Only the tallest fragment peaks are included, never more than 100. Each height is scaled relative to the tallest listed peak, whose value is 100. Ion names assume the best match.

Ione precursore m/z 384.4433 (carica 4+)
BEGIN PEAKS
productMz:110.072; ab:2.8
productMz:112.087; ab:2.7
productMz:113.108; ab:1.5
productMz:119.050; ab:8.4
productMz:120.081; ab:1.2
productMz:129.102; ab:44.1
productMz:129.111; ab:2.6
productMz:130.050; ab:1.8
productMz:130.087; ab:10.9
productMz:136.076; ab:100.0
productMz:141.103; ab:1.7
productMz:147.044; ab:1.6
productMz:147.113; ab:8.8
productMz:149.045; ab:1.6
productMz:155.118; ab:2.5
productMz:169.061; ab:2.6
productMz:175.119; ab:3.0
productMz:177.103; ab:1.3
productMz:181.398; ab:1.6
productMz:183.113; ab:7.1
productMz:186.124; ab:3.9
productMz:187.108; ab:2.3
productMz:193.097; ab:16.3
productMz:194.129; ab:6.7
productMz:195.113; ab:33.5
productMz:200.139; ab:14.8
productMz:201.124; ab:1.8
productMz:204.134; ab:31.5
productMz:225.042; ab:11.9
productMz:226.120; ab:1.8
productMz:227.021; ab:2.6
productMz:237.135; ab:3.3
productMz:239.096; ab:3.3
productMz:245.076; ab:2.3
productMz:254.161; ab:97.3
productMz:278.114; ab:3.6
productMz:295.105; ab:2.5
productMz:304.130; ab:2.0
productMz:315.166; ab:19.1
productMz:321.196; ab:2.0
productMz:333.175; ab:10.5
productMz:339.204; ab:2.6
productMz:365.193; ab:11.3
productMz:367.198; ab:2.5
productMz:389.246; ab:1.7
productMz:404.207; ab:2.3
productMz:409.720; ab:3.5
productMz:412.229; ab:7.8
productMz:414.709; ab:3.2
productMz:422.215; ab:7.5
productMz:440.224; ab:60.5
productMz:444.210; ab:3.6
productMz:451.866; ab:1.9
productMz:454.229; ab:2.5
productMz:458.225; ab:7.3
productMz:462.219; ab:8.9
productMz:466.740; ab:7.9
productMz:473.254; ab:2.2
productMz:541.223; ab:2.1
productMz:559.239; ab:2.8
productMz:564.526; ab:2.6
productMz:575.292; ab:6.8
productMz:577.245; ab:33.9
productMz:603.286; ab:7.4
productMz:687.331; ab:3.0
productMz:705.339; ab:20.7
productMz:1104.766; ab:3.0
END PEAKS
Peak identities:
147.113: y1
204.134: y2
333.175: y3
462.219: y4
577.245: y5
705.339: y6
409.720: y7^2
466.740: y8^2
254.161: b2
440.224: b4
603.286: b5
129.102: y1-H2O
130.087: y1-NH3
186.124: y2-H2O
187.108: y2-NH3
315.166: y3-H2O
444.210: y4-H2O
559.239: y5-H2O
687.331: y6-H2O
458.225: y8-NH3^2
237.135: b2-NH3
365.193: b3-H2O
422.215: b4-H2O
129.111: a1
412.229: a4
575.292: a5
245.076: internal DE
278.114: internal YN
112.087: Imm-R-NH3
136.076: Imm-Y
Matches:
  RPEGYNLKDEEGK (0.99)
Mods: none
Theoretical neutral mass: 1533.7423 Da
Mass error: +1.1 ppm
Matched intensity: 77%
Bonds covered: 10 of 12
Source protein: Serine/threonine-protein phosphatase 2A 55 kDa regulatory subunit B gamma isoform (PPP2R2C, Q9Y2T4)
Measured neutral mass: 1533.744 Da

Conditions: The analysed material came from Homo sapiens. The proteins had been digested by trypsin. Precursor fragmentation: HCD.